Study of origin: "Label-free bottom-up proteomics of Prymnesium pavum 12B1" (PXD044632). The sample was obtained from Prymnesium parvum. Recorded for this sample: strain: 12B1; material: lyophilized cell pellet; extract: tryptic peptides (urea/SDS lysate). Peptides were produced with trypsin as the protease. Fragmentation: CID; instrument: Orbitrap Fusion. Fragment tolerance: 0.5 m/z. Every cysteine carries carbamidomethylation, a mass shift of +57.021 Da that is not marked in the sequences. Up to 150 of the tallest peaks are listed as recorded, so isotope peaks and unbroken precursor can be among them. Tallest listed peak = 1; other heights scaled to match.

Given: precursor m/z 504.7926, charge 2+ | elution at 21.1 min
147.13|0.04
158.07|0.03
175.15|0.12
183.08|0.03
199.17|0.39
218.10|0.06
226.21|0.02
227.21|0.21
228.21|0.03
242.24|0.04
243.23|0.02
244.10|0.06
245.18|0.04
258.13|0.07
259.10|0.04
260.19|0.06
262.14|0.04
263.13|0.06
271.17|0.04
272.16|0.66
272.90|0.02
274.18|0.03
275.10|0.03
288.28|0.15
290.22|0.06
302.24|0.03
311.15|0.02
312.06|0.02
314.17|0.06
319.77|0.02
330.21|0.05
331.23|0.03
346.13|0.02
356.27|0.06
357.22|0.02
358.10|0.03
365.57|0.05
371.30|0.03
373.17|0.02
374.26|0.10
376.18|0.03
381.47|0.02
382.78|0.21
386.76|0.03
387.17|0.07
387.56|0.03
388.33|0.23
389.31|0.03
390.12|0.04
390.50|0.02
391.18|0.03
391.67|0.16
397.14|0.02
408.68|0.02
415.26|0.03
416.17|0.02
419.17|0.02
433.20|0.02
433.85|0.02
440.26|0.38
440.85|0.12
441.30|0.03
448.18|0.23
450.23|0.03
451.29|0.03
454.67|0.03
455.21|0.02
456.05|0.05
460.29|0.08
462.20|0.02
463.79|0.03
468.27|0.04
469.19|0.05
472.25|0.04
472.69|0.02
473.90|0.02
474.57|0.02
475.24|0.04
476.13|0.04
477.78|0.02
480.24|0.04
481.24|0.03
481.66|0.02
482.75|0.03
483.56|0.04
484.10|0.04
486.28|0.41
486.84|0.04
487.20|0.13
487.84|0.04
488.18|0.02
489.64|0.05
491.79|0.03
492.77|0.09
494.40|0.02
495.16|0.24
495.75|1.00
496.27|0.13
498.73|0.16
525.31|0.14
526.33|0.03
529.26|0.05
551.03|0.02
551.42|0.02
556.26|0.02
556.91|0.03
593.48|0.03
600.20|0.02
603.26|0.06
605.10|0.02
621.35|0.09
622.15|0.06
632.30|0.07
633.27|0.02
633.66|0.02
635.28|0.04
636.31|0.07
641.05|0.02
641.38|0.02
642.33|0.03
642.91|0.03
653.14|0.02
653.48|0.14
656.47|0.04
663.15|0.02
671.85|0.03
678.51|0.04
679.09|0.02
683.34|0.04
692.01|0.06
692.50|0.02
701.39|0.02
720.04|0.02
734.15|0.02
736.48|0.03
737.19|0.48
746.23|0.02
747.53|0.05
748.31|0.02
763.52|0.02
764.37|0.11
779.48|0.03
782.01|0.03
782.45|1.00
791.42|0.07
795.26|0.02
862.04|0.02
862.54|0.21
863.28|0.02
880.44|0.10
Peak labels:
  147.13 y1
  199.17 a2
  218.10 y2
  227.21 b2
  356.27 b3
  357.22 b3 isotope
  382.78 y7-H2O++
  388.33 y4
  389.31 y4 isotope
  391.67 y7++
  495.75 precursor-H2O++
  525.31 y5
  526.33 y5 isotope
  621.35 b5
  653.48 y6
  764.37 y7-H2O
  782.45 y7
  791.42 b7
  862.54 b8
Shortlist:
1) LIEQHGLAK [very high, 99%]
Mods: none
Mass error: -5.7 ppm
Explained intensity: 36%
Bonds covered: 6 of 8
Observed mass: 1007.571 Da
Residues the ladder does not order: G6-L7